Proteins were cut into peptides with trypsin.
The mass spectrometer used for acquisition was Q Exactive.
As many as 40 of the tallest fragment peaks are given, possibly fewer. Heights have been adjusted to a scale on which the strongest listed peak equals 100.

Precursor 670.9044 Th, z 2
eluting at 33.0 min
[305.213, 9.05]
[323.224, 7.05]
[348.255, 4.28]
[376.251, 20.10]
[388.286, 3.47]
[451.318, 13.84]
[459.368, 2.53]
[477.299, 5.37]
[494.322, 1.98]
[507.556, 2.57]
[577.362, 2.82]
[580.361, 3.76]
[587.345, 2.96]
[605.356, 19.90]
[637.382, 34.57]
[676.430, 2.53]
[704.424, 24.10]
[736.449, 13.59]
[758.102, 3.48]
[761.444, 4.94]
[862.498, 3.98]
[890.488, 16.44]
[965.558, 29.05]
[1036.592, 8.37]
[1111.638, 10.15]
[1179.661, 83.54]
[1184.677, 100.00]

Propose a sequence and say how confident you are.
{"[+304.2071]-ATQVGEK[+304.2071]": 0.99}

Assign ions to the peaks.
637.382 (y(3)), 965.558 (y(6)), 704.424 (b(4)), 376.251 (b(1)), 605.356 (b(3)), 890.488 (b(6)), 451.318 (y(1)), 736.449 (y(4)), 305.213 (whole tag), 477.299 (b(2)), 761.444 (b(5)), 348.255 (a(1)), 862.498 (a(6)), 580.361 (y(2)), 587.345 (b(3)-H2O), 577.362 (a(3)), 676.430 (a(4))

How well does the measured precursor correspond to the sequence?
The calculated value is m/z 670.9051, and the resulting error is -1.1 ppm.

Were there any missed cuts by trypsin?
Missed cleavages: none.

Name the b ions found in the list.
b1, b2, b3, b4, b5 and b6.